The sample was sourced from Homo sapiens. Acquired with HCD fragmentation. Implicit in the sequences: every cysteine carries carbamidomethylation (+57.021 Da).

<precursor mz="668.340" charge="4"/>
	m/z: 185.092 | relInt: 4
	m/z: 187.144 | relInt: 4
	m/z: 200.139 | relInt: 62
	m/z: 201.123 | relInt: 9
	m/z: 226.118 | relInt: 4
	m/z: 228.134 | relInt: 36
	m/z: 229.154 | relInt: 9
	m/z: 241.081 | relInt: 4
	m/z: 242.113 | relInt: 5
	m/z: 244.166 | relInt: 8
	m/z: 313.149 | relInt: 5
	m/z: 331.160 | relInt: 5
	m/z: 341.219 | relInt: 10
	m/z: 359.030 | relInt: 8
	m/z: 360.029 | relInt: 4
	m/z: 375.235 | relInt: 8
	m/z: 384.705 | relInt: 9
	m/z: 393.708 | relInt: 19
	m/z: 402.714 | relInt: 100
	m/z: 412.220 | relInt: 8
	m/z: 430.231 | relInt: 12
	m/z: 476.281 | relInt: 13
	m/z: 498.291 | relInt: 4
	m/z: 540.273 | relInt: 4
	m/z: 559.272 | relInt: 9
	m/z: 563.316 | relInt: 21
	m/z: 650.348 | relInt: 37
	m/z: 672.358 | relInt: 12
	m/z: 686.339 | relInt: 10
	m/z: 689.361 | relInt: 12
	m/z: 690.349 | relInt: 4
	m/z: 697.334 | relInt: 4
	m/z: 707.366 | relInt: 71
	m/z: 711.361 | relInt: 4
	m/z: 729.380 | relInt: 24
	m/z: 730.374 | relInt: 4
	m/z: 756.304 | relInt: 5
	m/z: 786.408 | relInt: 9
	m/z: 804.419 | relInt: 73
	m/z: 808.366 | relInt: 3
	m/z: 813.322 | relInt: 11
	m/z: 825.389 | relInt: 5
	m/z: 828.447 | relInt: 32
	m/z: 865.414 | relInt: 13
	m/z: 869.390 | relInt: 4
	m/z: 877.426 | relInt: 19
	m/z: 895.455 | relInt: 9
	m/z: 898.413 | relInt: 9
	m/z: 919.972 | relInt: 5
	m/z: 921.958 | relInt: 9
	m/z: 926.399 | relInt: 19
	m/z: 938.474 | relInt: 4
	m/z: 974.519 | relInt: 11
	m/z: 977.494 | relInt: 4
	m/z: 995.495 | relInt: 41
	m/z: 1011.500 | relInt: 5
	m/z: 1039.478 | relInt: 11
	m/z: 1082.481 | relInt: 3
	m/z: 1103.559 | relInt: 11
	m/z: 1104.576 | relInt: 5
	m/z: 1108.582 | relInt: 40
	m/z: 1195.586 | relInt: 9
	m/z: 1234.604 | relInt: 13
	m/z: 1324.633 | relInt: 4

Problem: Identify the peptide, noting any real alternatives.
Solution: {"SDKVELGVIGDSVHMEGLPGSSTSIR": "99%"}

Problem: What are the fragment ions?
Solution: 375.235: y3, 476.281: y4, 563.316: y5, 650.348: y6, 707.366: y7, 804.419: y8, 402.714: y8 2+, 974.519: y10, 1103.559: y11, 1234.604: y12, 686.339: y13 2+, 865.414: y17 2+, 921.958: y18 2+, 331.160: b3, 430.231: b4, 559.272: b5, 672.358: b6, 729.380: b7, 828.447: b8, 877.426: b17 2+, 689.361: y7-H2O, 690.349: y7-NH3, 786.408: y8-H2O, 393.708: y8-H2O 2+, 313.149: b3-H2O, 412.220: b4-H2O, 711.361: b7-H2O, 201.123: internal-SI, 242.113: internal-PGS